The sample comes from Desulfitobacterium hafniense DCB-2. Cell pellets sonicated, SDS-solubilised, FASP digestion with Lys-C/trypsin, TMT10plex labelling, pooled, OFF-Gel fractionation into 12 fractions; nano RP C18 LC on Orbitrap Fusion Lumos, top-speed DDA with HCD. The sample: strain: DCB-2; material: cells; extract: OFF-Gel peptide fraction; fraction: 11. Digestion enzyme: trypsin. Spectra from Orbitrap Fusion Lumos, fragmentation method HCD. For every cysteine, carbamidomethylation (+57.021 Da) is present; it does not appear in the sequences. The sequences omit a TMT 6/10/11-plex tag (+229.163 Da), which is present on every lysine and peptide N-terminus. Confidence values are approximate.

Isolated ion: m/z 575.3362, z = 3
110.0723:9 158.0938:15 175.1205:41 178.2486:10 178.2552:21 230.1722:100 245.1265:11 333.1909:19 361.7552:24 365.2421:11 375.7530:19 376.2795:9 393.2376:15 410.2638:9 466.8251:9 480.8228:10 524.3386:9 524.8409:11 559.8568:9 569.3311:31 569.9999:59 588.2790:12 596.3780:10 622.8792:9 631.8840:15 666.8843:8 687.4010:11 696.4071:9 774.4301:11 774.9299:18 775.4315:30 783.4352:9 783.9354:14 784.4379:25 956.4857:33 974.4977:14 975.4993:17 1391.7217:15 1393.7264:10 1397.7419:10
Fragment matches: none made
Best match: no peptide assigned